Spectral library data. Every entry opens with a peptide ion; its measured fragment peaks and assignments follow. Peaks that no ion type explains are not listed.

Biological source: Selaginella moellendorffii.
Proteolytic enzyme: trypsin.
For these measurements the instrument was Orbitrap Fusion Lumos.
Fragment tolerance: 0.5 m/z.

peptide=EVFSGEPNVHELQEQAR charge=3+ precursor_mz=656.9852
(445.35,7) = b4-H2O+
(581.33,59) = y15+++
(612.72,8) = y10++
(631.47,24) = y5+
(632.52,9) = y5+ M+1
(744.59,7) = y6+
(754.25,68) = y13++
(797.74,68) = y14++
(871.31,100) = y15++
(873.72,7) = y7+
(874.70,4) = y7+ M+1
(1010.82,6) = y8+
Chance of being right: 0.99

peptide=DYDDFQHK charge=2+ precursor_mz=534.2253
(251.16,33) = a2+
(279.15,11) = b2+
(284.25,4) = y2+
(338.04,5) = y5++
(376.32,5) = b3-H2O+
(394.26,11) = b3+
(395.41,22) = y6++ or y3-NH3+
(477.03,63) = y7++
(509.33,12) = b4+
(525.59,100) = precursor-H2O++
(559.49,20) = y4+
(560.46,6) = y4+ M+1
(656.41,9) = b5+
(674.49,32) = y5+
(675.49,10) = y5+ M+1
(771.53,11) = y6-H2O+
(789.53,79) = y6+
(790.49,32) = y6+ M+1
(921.59,10) = b7+
(922.64,5) = b7+ M+1
Chance of being right: 0.99

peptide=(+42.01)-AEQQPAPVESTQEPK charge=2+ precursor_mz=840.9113
(499.42,13) = b4+
(656.26,8) = y12++
(720.14,11) = y13++
(784.60,15) = y14++
(818.64,16) = y7+
(819.66,10) = y7+ M+1
(1014.73,24) = y9+
(1182.86,100) = y11+
(1183.89,20) = y11+ M+1
(1437.74,7) = b13+
Chance of being right: 0.98